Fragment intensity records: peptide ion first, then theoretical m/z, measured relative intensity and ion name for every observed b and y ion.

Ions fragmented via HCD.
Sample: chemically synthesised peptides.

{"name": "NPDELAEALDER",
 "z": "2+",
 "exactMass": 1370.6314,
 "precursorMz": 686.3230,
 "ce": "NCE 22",
 "moz": [175.119, 212.103, 304.162, 327.130, 366.680, 419.188, 456.173, 458.740, 523.262, 532.273, 569.257, 580.775, 603.310, 629.302, 640.294, 732.352, 769.336, 803.389, 840.373, 916.473, 953.457, 1045.516, 1068.484, 1160.543, 1197.527, 1257.596],
 "intensity": [76, 270, 448, 77, 3, 342, 509, 18, 13, 279, 466, 56, 527, 999, 312, 659, 180, 939, 117, 426, 90, 228, 75, 148, 13, 8],
 "ion": ["y1", "b2", "y2", "b3", "y6++", "y3", "b4", "y8++", "y9++", "y4", "b5", "y10++", "y5", "y11++", "b6", "y6", "b7", "y7", "b8", "y8", "b9", "y9", "b10", "y10", "b11", "y11"]}

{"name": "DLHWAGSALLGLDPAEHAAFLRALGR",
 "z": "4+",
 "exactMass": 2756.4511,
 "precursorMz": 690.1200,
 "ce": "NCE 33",
 "moz": [175.119, 229.118, 229.154, 312.150, 366.177, 419.696, 470.265, 476.238, 508.607, 532.780, 546.302, 552.257, 556.328, 561.291, 565.309, 603.004, 620.849, 656.368, 680.315, 704.894, 762.408, 767.347, 781.406, 818.950, 838.384, 847.460, 904.002, 951.468, 960.544, 1064.552, 1103.608, 1121.574],
 "intensity": [76, 79, 11, 16, 119, 43, 352, 52, 92, 23, 38, 52, 97, 60, 66, 51, 74, 94, 22, 999, 254, 45, 22, 82, 166, 470, 118, 188, 26, 31, 36, 58],
 "ion": ["y1", "b2", "y6+++", "b5++", "b3", "b8++", "y13+++", "b9++", "y14+++", "b10++", "y15+++", "b4", "y10++", "b11++", "y16+++", "y17+++", "y11++", "y12++", "b6", "y13++", "y14++", "b7", "b22+++", "y15++", "b8", "y16++", "y17++", "b9", "y18++", "b10", "y22++", "b11"]}

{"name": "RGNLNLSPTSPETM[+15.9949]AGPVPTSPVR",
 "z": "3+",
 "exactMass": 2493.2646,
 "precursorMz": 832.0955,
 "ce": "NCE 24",
 "moz": [175.119, 274.187, 328.690, 371.240, 378.212, 426.751, 441.257, 455.261, 458.272, 477.262, 490.780, 520.778, 555.300, 559.320, 564.298, 569.304, 614.821, 633.826, 656.373, 668.384, 679.343, 684.349, 727.869, 755.416, 757.867, 771.385, 793.386, 821.896, 821.909, 852.494, 870.423, 870.435, 909.515, 913.951, 919.957, 953.516, 980.552, 1019.007, 1040.548, 1062.523, 1127.588, 1160.584, 1228.635, 1266.644, 1357.678, 1367.691, 1454.731, 1514.727, 1541.763, 1585.764, 1642.785, 1642.811, 1838.906],
 "intensity": [18, 5, 133, 68, 15, 72, 25, 43, 65, 9, 16, 8, 31, 23, 20, 4, 71, 25, 999, 170, 4, 48, 268, 425, 82, 63, 129, 166, 166, 438, 167, 167, 418, 44, 109, 109, 198, 9, 437, 4, 51, 4, 33, 110, 10, 41, 44, 23, 6, 41, 79, 79, 14],
 "ion": ["y1", "y2", "y6++", "y3", "b7++", "y8++", "b4", "y9++", "y4", "b9++", "y10++", "b10++", "b5", "y5", "y11++", "b11++", "y12++", "b12++", "y6", "b6", "y13++", "b13++", "y14++", "b7", "b14++", "y15++", "b15++", "b16++", "y16++", "y8", "b17++", "y17++", "y9", "y18++", "b18++", "b9", "y10", "b20++", "b10", "b21++", "y11", "b23++", "y12", "b12", "y13", "b13", "y14", "b14", "y15", "b15", "b16", "y16", "b18"]}

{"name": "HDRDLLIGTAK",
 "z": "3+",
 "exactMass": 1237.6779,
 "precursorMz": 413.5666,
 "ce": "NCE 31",
 "moz": [147.113, 205.101, 218.150, 253.093, 262.614, 319.156, 319.198, 375.698, 376.219, 432.240, 460.751, 489.303, 493.803, 511.275, 524.221, 546.793, 551.317, 602.387, 637.305, 715.471, 750.389, 863.473, 920.495],
 "intensity": [588, 62, 312, 72, 774, 500, 67, 904, 446, 338, 497, 256, 23, 109, 237, 19, 240, 55, 431, 18, 999, 145, 304],
 "ion": ["y1", "b3++", "y2", "b2", "b4++", "b5++", "y3", "b6++", "y4", "b7++", "b8++", "y5", "y9++", "b9++", "b4", "b10++", "y10++", "y6", "b5", "y7", "b6", "b7", "b8"]}

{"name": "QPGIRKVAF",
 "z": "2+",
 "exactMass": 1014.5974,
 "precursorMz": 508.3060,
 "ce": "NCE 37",
 "moz": [166.086, 237.123, 367.240, 425.767, 444.277, 552.325, 620.388, 733.472, 790.493, 850.526, 887.546],
 "intensity": [999, 406, 110, 497, 177, 226, 115, 89, 881, 52, 164],
 "ion": ["y1", "y2", "y6++", "b8++", "y8++", "b5", "y5", "y6", "y7", "b8", "y8"]}

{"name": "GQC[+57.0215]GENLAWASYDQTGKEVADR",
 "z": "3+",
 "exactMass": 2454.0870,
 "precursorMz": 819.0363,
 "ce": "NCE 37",
 "moz": [175.119, 186.087, 290.146, 346.118, 361.183, 403.139, 438.233, 460.251, 502.262, 532.182, 559.775, 589.294, 641.307, 684.823, 717.389, 720.342, 759.309, 774.410, 813.381, 848.900, 875.458, 905.442, 1003.517, 1118.544, 1281.607, 1368.639, 1439.676, 1625.755, 1696.792],
 "intensity": [994, 999, 134, 276, 391, 29, 38, 484, 89, 90, 192, 524, 198, 461, 135, 409, 31, 724, 195, 206, 619, 33, 628, 574, 361, 756, 562, 289, 142],
 "ion": ["y1", "b2", "y2", "b3", "y3", "b4", "y8++", "y4", "y9++", "b5", "y10++", "y5", "y11++", "y12++", "y6", "y13++", "b7", "y7", "y14++", "y15++", "y8", "y16++", "y9", "y10", "y11", "y12", "y13", "y14", "y15"]}

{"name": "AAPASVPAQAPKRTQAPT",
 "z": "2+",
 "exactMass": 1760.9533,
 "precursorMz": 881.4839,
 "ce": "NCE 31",
 "moz": [143.081, 217.118, 240.134, 288.155, 311.171, 398.203, 416.214, 497.272, 549.307, 584.825, 594.325, 633.352, 665.362, 673.363, 682.886, 726.402, 737.910, 761.920, 773.428, 793.420, 801.458, 810.447, 821.955, 845.965, 864.457, 898.510, 961.510, 969.548, 1097.606, 1168.643, 1245.706, 1265.696, 1364.765, 1451.797, 1474.812, 1522.834, 1545.850, 1619.886],
 "intensity": [9, 92, 108, 23, 198, 97, 6, 122, 8, 10, 5, 568, 8, 21, 65, 62, 24, 9, 64, 12, 27, 545, 7, 29, 21, 169, 4, 88, 37, 37, 4, 999, 41, 38, 8, 15, 15, 7],
 "ion": ["b2", "y2", "b3", "y3", "b4", "b5", "y4", "b6", "y10++", "y11++", "b7", "y12++", "b8", "y6", "y13++", "y14++", "b15++", "y15++", "b16++", "b9", "y7", "y16++", "b17++", "y17++", "b10", "y8", "b11", "y9", "y10", "y11", "b13", "y12", "y13", "y14", "b15", "y15", "b16", "y16"]}

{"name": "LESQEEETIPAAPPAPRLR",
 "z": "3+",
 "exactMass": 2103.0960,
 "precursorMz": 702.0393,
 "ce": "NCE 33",
 "moz": [175.119, 243.134, 288.203, 330.166, 355.227, 403.753, 439.272, 474.791, 523.317, 541.357, 579.859, 587.267, 630.383, 694.904, 709.447, 759.425, 806.500, 823.947, 877.537, 887.976, 931.492, 948.574, 996.013, 1045.626],
 "intensity": [78, 286, 55, 31, 32, 387, 64, 18, 999, 28, 142, 18, 260, 302, 59, 370, 194, 428, 24, 80, 543, 14, 99, 142],
 "ion": ["y1", "b2", "y2", "b3", "y6++", "y7++", "y8++", "y9++", "y10++", "y4", "y11++", "b5", "y12++", "y13++", "y6", "y14++", "y7", "y15++", "y8", "y16++", "y17++", "y9", "y18++", "y10"]}

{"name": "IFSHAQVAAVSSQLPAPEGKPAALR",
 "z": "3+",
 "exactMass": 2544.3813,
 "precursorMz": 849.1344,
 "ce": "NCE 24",
 "moz": [175.119, 261.160, 463.248, 469.775, 485.251, 512.782, 527.330, 553.819, 556.288, 556.298, 610.362, 663.844, 684.346, 720.386, 783.415, 804.431, 854.452, 881.994, 925.489, 938.542, 995.558, 1009.579, 1024.557, 1031.076, 1106.632, 1143.122, 1326.680, 1439.764],
 "intensity": [102, 63, 76, 385, 84, 185, 123, 719, 247, 247, 157, 144, 89, 251, 154, 107, 98, 151, 236, 374, 102, 89, 225, 119, 999, 65, 94, 313],
 "ion": ["y1", "b2", "b9++", "y9++", "b4", "b10++", "y5", "y11++", "b5", "b11++", "y12++", "b13++", "b6", "b14++", "b7", "b16++", "b8", "y18++", "b9", "y9", "y20++", "y10", "b10", "y21++", "y11", "y23++", "b13", "b14"]}

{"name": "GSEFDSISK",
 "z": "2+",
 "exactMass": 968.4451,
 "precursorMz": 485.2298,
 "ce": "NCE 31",
 "moz": [145.061, 147.113, 234.145, 274.103, 347.229, 348.682, 434.261, 456.719, 549.288, 696.356, 825.399],
 "intensity": [288, 244, 485, 89, 120, 33, 318, 30, 478, 999, 409],
 "ion": ["b2", "y1", "y2", "b3", "y3", "y6++", "y4", "y8++", "y5", "y6", "y7"]}